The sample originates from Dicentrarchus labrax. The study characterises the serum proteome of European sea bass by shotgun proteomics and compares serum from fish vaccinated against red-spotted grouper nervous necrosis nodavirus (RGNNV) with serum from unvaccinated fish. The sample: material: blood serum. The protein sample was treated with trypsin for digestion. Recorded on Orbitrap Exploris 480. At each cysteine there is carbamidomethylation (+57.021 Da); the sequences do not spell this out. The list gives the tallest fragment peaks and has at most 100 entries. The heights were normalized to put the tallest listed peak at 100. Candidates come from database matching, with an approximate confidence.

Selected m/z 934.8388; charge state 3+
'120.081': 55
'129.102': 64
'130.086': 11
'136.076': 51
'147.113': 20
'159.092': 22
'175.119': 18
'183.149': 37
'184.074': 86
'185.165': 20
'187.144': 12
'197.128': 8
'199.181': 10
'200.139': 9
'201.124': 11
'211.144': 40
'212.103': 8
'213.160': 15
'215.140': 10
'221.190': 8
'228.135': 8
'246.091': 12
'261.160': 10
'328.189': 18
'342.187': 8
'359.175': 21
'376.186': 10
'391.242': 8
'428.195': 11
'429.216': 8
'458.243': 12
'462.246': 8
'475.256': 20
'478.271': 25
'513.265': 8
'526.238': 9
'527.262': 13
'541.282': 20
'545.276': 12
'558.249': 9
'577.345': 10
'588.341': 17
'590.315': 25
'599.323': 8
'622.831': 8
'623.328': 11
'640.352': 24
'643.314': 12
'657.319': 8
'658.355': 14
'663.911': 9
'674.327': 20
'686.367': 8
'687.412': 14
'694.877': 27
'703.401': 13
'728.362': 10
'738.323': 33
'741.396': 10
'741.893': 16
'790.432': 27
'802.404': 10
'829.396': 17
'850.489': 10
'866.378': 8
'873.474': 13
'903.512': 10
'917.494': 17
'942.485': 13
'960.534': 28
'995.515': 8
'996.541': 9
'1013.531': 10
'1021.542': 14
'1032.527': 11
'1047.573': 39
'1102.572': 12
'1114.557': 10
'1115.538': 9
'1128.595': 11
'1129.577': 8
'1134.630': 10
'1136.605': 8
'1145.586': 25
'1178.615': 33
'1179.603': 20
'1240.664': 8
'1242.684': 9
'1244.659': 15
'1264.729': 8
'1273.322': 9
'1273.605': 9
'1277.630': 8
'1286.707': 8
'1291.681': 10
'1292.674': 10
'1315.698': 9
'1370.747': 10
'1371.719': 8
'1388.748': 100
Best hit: VLDFIVDASANVAVPLMSGLSISENIK
How sure: high
Molecular formula: C125H208N30O40S
Monoisotopic mass: 2801.4885 Da
Precursor mass error: +2.2 ppm
Backbone bonds with an ion: 19 of 26
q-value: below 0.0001
Protein match: Vitellogenin domain-containing protein (pum2, A0A8C4GTF6)
Position in protein: 2248-2274
Protein's organism: Dicentrarchus labrax
Observed mass: 2801.495 Da
Order not shown by the fragments: V1-L2, D7-A8, S9-N11, S23-I26
Peak assignments: 147.113 (y1 +K), 590.315 (y5), 703.401 (y6 +I), 790.432 (y7 +S), 903.512 (y8 +L), 960.534 (y9 +G), 1047.573 (y10 +S), 1178.615 (y11 +M), 1291.681 (y12 +L), 1388.748 (y13 +P), 694.877 (y13++), 213.160 (b2 +VL), 328.189 (b3 +D), 475.256 (b4 +F), 588.341 (b5 +I), 687.412 (b6 +V), 873.474 (b8 +DA), 1145.586 (b11 +SAN), 1244.659 (b12 +V), 1315.698 (b13 +A), 129.102 (y1-H2O), 130.086 (y1-NH3), 686.367 (y6-NH3), 1370.747 (y13-H2O), 1371.719 (y13-NH3), 942.485 (b9-H2O), 1013.531 (b10-H2O), 185.165 (a2), 342.187 (int(PLM)), 376.186 (int(LDF)), 429.216 (int(PLMS)), 599.323 (int(PLMSGL)), 120.081 (imm F), 1292.674 (y12 iso1)